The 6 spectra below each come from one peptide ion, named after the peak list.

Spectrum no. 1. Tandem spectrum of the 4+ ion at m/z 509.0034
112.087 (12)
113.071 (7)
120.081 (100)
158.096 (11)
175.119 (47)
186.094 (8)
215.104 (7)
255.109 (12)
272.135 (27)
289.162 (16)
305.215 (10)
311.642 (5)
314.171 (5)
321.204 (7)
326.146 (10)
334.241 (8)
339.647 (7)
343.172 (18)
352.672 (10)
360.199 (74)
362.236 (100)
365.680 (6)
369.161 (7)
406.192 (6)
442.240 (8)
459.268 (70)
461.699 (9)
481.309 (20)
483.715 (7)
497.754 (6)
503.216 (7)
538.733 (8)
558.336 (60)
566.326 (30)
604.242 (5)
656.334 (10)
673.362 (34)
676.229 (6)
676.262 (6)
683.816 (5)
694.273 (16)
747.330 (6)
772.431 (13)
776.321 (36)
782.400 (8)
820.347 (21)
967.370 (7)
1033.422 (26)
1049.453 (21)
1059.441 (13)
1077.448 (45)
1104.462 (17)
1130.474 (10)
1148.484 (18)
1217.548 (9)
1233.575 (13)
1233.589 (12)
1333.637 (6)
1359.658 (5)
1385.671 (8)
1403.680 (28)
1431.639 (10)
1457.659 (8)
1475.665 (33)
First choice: [TMTpro]-GFGTDEQAIVDVVANR and a calcium ion in place of two protons (+37.947 Da), position not fixed by the fragments
Est. probability: 90%
Labelled peaks:
112.087 (12) [imm R-NH3]
113.071 (7) [?]
120.081 (100) [imm F]
158.096 (11) [?]
175.119 (47) [y1+]
186.094 (8) [?]
215.104 (7) [int(VD)]
255.109 (12) [?]
272.135 (27) [y2-NH3+]
289.162 (16) [y2+]
305.215 (10) [intact tag]
311.642 (5) [?]
314.171 (5) [int(VDV)]
321.204 (7) [?]
326.146 (10) [?]
334.241 (8) [a1+]
339.647 (7) [?]
343.172 (18) [y3-NH3+]
352.672 (10) [?]
360.199 (74) [y3+]
362.236 (100) [b1+]
365.680 (6) [?]
369.161 (7) [?]
406.192 (6) [?]
442.240 (8) [y4-NH3+]
459.268 (70) [y4+]
461.699 (9) [?]
481.309 (20) [a2+]
483.715 (7) [?]
497.754 (6) [?]
503.216 (7) [?]
538.733 (8) [?]
558.336 (60) [y5+]
566.326 (30) [b3+]
604.242 (5) [?]
656.334 (10) [y6-NH3+]
673.362 (34) [y6+]
676.229 (6) [?]
676.262 (6) [?]
683.816 (5) [y12++]
694.273 (16) [?]
747.330 (6) [?]
772.431 (13) [y7+]
776.321 (36) [?]
782.400 (8) [b5+]
820.347 (21) [?]
967.370 (7) [?]
1033.422 (26) [?]
1049.453 (21) [a7+]
1059.441 (13) [b7-H2O+]
1077.448 (45) [b7+]
1104.462 (17) [?]
1130.474 (10) [b8-H2O+]
1148.484 (18) [b8+]
1217.548 (9) [?]
1233.575 (13) [?]
1233.589 (12) [y11-H2O+]
1333.637 (6) [?]
1359.658 (5) [?]
1385.671 (8) [?]
1403.680 (28) [?]
1431.639 (10) [?]
1457.659 (8) [b11-H2O+]
1475.665 (33) [b11+]

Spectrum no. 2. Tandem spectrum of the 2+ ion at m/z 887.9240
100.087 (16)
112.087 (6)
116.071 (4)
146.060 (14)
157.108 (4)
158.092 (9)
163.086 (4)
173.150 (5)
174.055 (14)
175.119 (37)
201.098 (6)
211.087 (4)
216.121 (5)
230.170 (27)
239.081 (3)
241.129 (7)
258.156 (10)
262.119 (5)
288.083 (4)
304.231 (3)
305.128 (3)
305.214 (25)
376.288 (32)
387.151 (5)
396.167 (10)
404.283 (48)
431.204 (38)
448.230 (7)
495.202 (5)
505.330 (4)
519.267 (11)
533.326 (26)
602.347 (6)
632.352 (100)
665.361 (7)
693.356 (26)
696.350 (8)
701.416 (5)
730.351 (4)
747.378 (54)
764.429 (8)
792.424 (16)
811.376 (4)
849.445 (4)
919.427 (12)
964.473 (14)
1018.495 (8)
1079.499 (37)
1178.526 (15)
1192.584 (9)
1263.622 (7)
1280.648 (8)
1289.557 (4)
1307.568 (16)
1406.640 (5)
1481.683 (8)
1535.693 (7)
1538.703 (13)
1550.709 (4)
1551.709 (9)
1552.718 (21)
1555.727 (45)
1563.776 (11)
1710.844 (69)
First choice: [TMTpro]-VEC[Carbamidomethyl]VGDDIAW[Trp->Kynurenin]M[Oxidation]R
Est. probability: 90%
Intensity explained: 60%
Labelled peaks:
100.087 (16) [?]
112.087 (6) [imm R-NH3]
116.071 (4) [?]
146.060 (14) [?]
157.108 (4) [y1-H2O+]
158.092 (9) [y1-NH3+]
163.086 (4) [?]
173.150 (5) [?]
174.055 (14) [?]
175.119 (37) [y1+]
201.098 (6) [?]
211.087 (4) [?]
216.121 (5) [?]
230.170 (27) [?]
239.081 (3) [?]
241.129 (7) [?]
258.156 (10) [y2-CH4SO+]
262.119 (5) [?]
288.083 (4) [int(GDD)]
304.231 (3) [?]
305.128 (3) [y2-NH3+]
305.214 (25) [intact tag]
376.288 (32) [a1+]
387.151 (5) [int(VGDD)]
396.167 (10) [?]
404.283 (48) [b1+]
431.204 (38) [?]
448.230 (7) [y3-CH4SO+]
495.202 (5) [y3-NH3+]
505.330 (4) [a2+]
519.267 (11) [y4-CH4SO+]
533.326 (26) [b2+]
602.347 (6) [?]
632.352 (100) [y5-CH4SO+]
665.361 (7) [a3+]
693.356 (26) [b3+]
696.350 (8) [y5+]
701.416 (5) [?]
730.351 (4) [?]
747.378 (54) [y6-CH4SO+]
764.429 (8) [a4+]
792.424 (16) [b4+]
811.376 (4) [y6+]
849.445 (4) [b5+]
919.427 (12) [y8-CH4SO+]
964.473 (14) [b6+]
1018.495 (8) [y9-CH4SO+]
1079.499 (37) [b7+]
1178.526 (15) [y10-CH4SO+]
1192.584 (9) [b8+]
1263.622 (7) [b9+]
1280.648 (8) [?]
1289.557 (4) [?]
1307.568 (16) [y11-CH4SO+]
1406.640 (5) [?]
1481.683 (8) [?]
1535.693 (7) [?]
1538.703 (13) [?]
1550.709 (4) [?]
1551.709 (9) [?]
1552.718 (21) [?]
1555.727 (45) [?]
1563.776 (11) [?]
1710.844 (69) [?]

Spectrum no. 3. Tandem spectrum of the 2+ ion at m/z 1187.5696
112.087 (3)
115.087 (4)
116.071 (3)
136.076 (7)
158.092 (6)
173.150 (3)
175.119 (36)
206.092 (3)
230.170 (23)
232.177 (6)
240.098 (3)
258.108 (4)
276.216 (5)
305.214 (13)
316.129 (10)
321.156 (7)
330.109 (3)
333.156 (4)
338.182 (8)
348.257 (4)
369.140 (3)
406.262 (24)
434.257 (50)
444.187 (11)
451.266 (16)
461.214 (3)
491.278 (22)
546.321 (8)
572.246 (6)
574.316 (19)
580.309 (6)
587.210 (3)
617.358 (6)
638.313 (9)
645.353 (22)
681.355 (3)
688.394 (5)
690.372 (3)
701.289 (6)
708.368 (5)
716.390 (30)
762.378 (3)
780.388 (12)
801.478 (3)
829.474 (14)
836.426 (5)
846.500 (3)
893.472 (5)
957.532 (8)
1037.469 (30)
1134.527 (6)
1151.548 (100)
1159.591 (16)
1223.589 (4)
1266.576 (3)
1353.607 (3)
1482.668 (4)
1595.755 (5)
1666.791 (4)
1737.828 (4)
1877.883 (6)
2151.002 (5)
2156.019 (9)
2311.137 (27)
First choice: [TMTpro]-EGM[Oxidation]AALQSDPW[Dioxidation]QQELYR
Est. probability: 90%
Intensity explained: 76%
Labelled peaks:
112.087 (3) [imm R-NH3]
115.087 (4) [?]
116.071 (3) [?]
136.076 (7) [imm Y]
158.092 (6) [y1-NH3+]
173.150 (3) [?]
175.119 (36) [y1+]
206.092 (3) [?]
230.170 (23) [?]
232.177 (6) [?]
240.098 (3) [int(QE-H2O)]
258.108 (4) [int(QE)]
276.216 (5) [?]
305.214 (13) [intact tag]
316.129 (10) [int(PW[Dioxidation])]
321.156 (7) [y2-NH3+]
330.109 (3) [?]
333.156 (4) [?]
338.182 (8) [y2+]
348.257 (4) [?]
369.140 (3) [?]
406.262 (24) [a1+]
434.257 (50) [b1+]
444.187 (11) [int(PW[Dioxidation]Q)]
451.266 (16) [y3+]
461.214 (3) [?]
491.278 (22) [b2+]
546.321 (8) [?]
572.246 (6) [int(PW[Dioxidation]QQ)]
574.316 (19) [b3-CH4SO+]
580.309 (6) [y4+]
587.210 (3) [?]
617.358 (6) [?]
638.313 (9) [b3+]
645.353 (22) [b4-CH4SO+]
681.355 (3) [?]
688.394 (5) [?]
690.372 (3) [?]
701.289 (6) [int(PW[Dioxidation]QQE)]
708.368 (5) [y5+]
716.390 (30) [b5-CH4SO+]
762.378 (3) [b5-H2O+]
780.388 (12) [b5+]
801.478 (3) [?]
829.474 (14) [b6-CH4SO+]
836.426 (5) [y6+]
846.500 (3) [?]
893.472 (5) [b6+]
957.532 (8) [b7-CH4SO+]
1037.469 (30) [y7-NH3+]
1134.527 (6) [y8-NH3+]
1151.548 (100) [y8+]
1159.591 (16) [b9-CH4SO+]
1223.589 (4) [b9+]
1266.576 (3) [y9+]
1353.607 (3) [y10+]
1482.668 (4) [?]
1595.755 (5) [?]
1666.791 (4) [?]
1737.828 (4) [?]
1877.883 (6) [?]
2151.002 (5) [?]
2156.019 (9) [?]
2311.137 (27) [?]

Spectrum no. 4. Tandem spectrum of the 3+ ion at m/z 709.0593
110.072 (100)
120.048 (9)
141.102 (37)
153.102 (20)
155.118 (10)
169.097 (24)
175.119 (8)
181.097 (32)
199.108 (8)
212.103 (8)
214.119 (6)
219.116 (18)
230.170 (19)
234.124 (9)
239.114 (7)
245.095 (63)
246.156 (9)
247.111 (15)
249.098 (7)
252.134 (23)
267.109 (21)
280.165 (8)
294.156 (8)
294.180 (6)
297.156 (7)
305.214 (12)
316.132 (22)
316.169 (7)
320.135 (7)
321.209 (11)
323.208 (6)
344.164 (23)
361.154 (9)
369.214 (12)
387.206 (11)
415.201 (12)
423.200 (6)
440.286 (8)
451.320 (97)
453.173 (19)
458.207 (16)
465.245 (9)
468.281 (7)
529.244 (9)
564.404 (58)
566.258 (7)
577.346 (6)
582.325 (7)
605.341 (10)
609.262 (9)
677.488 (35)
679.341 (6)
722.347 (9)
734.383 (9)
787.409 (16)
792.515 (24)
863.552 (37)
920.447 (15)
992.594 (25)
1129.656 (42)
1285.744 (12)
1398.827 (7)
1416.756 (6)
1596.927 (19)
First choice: APM[Oxidation]VNPTLGVHEADLLK[TMTpro]
Est. probability: 98%
Intensity explained: 80%
Labelled peaks:
110.072 (100) [imm H]
120.048 (9) [?]
141.102 (37) [a2+]
153.102 (20) [?]
155.118 (10) [?]
169.097 (24) [b2+]
175.119 (8) [?]
181.097 (32) [int(PT-H2O)]
199.108 (8) [int(PT)]
212.103 (8) [int(NP)]
214.119 (6) [int(VN)]
219.116 (18) [int(M[Oxidation]V-CO)]
230.170 (19) [?]
234.124 (9) [?]
239.114 (7) [int(HE-CO)]
245.095 (63) [int(PM[Oxidation])]
246.156 (9) [?]
247.111 (15) [int(M[Oxidation]V)]
249.098 (7) [int(HE-H2O)]
252.134 (23) [b3-CH4SO+]
267.109 (21) [int(HE)]
280.165 (8) [?]
294.156 (8) [int(GVH)]
294.180 (6) [?]
297.156 (7) [?]
305.214 (12) [intact tag]
316.132 (22) [b3+]
316.169 (7) [?]
320.135 (7) [?]
321.209 (11) [?]
323.208 (6) [?]
344.164 (23) [int(PM[Oxidation]V)]
361.154 (9) [int(M[Oxidation]VN)]
369.214 (12) [int(PTLG)]
387.206 (11) [a4+]
415.201 (12) [b4+]
423.200 (6) [int(GVHE)]
440.286 (8) [?]
451.320 (97) [y1+]
453.173 (19) [int(HEAD)]
458.207 (16) [int(PM[Oxidation]VN)]
465.245 (9) [b5-CH4SO+]
468.281 (7) [int(PTLGV)]
529.244 (9) [b5+]
564.404 (58) [y2+]
566.258 (7) [?]
577.346 (6) [?]
582.325 (7) [?]
605.341 (10) [int(PTLGVH)]
609.262 (9) [?]
677.488 (35) [y3+]
679.341 (6) [?]
722.347 (9) [?]
734.383 (9) [?]
787.409 (16) [?]
792.515 (24) [y4+]
863.552 (37) [y5+]
920.447 (15) [?]
992.594 (25) [y6+]
1129.656 (42) [y7+]
1285.744 (12) [y9+]
1398.827 (7) [y10+]
1416.756 (6) [?]
1596.927 (19) [y12+]

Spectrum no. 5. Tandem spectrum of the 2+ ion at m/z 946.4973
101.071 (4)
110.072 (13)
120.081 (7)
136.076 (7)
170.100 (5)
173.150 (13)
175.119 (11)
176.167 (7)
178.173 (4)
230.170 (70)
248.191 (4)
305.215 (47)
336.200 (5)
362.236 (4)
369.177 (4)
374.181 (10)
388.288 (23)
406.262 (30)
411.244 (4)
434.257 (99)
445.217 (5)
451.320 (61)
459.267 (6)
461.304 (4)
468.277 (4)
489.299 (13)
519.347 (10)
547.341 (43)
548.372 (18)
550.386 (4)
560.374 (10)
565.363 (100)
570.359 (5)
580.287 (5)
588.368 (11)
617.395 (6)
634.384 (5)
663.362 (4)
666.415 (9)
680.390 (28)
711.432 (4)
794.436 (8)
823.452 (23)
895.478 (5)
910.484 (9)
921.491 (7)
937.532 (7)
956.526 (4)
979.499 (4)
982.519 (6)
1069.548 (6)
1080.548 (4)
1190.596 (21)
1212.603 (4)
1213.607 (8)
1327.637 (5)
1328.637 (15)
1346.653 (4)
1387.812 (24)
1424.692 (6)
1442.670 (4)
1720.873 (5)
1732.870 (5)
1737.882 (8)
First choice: [TMTpro]-ELFESSTNN[Deamidated]NK[TMTpro]
Est. probability: 99%
Intensity explained: 57%
Labelled peaks:
101.071 (4) [?]
110.072 (13) [?]
120.081 (7) [imm F]
136.076 (7) [?]
170.100 (5) [?]
173.150 (13) [?]
175.119 (11) [?]
176.167 (7) [?]
178.173 (4) [?]
230.170 (70) [?]
248.191 (4) [?]
305.215 (47) [intact tag]
336.200 (5) [?]
362.236 (4) [?]
369.177 (4) [?]
374.181 (10) [?]
388.288 (23) [?]
406.262 (30) [a1+]
411.244 (4) [?]
434.257 (99) [b1+]
445.217 (5) [?]
451.320 (61) [y1+]
459.267 (6) [?]
461.304 (4) [?]
468.277 (4) [?]
489.299 (13) [?]
519.347 (10) [a2+]
547.341 (43) [b2+]
548.372 (18) [?]
550.386 (4) [?]
560.374 (10) [?]
565.363 (100) [y2+]
570.359 (5) [?]
580.287 (5) [?]
588.368 (11) [?]
617.395 (6) [?]
634.384 (5) [?]
663.362 (4) [y3-NH3+]
666.415 (9) [a3+]
680.390 (28) [y3+]
711.432 (4) [?]
794.436 (8) [y4+]
823.452 (23) [b4+]
895.478 (5) [y5+]
910.484 (9) [b5+]
921.491 (7) [?]
937.532 (7) [?]
956.526 (4) [?]
979.499 (4) [b6-H2O+]
982.519 (6) [y6+]
1069.548 (6) [y7+]
1080.548 (4) [b7-H2O+]
1190.596 (21) [?]
1212.603 (4) [b8+]
1213.607 (8) [?]
1327.637 (5) [b9+]
1328.637 (15) [y9-NH3+]
1346.653 (4) [?]
1387.812 (24) [?]
1424.692 (6) [?]
1442.670 (4) [?]
1720.873 (5) [?]
1732.870 (5) [?]
1737.882 (8) [?]

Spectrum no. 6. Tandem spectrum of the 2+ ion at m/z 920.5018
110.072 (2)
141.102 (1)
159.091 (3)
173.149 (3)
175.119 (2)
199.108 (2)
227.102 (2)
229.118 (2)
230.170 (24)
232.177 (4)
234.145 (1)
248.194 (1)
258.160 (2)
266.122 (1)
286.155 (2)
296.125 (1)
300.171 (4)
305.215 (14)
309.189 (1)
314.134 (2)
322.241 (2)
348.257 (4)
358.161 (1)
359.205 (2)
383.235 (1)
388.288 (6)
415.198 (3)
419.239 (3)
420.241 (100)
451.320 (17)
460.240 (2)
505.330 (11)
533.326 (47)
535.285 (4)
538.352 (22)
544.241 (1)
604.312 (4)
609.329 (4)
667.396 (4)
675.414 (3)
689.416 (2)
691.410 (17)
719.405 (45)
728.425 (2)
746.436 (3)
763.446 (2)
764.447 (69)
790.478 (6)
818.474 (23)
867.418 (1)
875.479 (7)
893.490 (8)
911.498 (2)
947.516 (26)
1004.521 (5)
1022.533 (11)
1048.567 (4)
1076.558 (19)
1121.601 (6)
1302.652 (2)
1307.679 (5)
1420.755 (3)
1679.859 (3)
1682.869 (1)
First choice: [TMTpro]-DIWVQ[Deamidated]EPESK[TMTpro]
Est. probability: 99%
Intensity explained: 85%
Labelled peaks:
110.072 (2) [?]
141.102 (1) [?]
159.091 (3) [imm W]
173.149 (3) [?]
175.119 (2) [?]
199.108 (2) [int(EP-CO)]
227.102 (2) [int(EP)]
229.118 (2) [int(VQ[Deamidated])]
230.170 (24) [?]
232.177 (4) [?]
234.145 (1) [?]
248.194 (1) [?]
258.160 (2) [int(WV-CO)]
266.122 (1) [?]
286.155 (2) [int(WV)]
296.125 (1) [int(PES-H2O)]
300.171 (4) [int(IW)]
305.215 (14) [intact tag]
309.189 (1) [?]
314.134 (2) [int(PES)]
322.241 (2) [?]
348.257 (4) [?]
358.161 (1) [int(VQ[Deamidated]E)]
359.205 (2) [?]
383.235 (1) [?]
388.288 (6) [?]
415.198 (3) [int(WVQ[Deamidated])]
419.239 (3) [?]
420.241 (100) [b1+]
451.320 (17) [y1+]
460.240 (2) [?]
505.330 (11) [a2+]
533.326 (47) [b2+]
535.285 (4) [?]
538.352 (22) [y2+]
544.241 (1) [int(WVQ[Deamidated]E)]
604.312 (4) [?]
609.329 (4) [?]
667.396 (4) [y3+]
675.414 (3) [?]
689.416 (2) [?]
691.410 (17) [a3+]
719.405 (45) [b3+]
728.425 (2) [?]
746.436 (3) [y4-H2O+]
763.446 (2) [?]
764.447 (69) [y4+]
790.478 (6) [a4+]
818.474 (23) [b4+]
867.418 (1) [?]
875.479 (7) [y5-H2O+]
893.490 (8) [y5+]
911.498 (2) [p-H2O++]
947.516 (26) [b5+]
1004.521 (5) [y6-H2O+]
1022.533 (11) [y6+]
1048.567 (4) [a6+]
1076.558 (19) [b6+]
1121.601 (6) [y7+]
1302.652 (2) [b8+]
1307.679 (5) [y8+]
1420.755 (3) [y9+]
1679.859 (3) [?]
1682.869 (1) [?]

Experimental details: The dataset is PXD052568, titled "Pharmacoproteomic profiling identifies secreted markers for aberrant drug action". The sample derives from Homo sapiens. The study profiled the effects of 46 drugs and 8 tool compounds with different levels of liver-injury concern on the secretome of HepaRG hepatocyte-like cells, using TMT-based proteomics. Intracellular thermal proteome profiling was used to link dysregulated mechanisms to extracellular markers. Secretome or cell samples prepared by SP3 with trypsin/LysC digestion, TMT or TMTpro labelling, and high-pH reversed-phase fractionation. Nano-LC C18 (50 cm) separation, data-dependent HCD on Q Exactive or Orbitrap Fusion Lumos. The protease here was trypsin.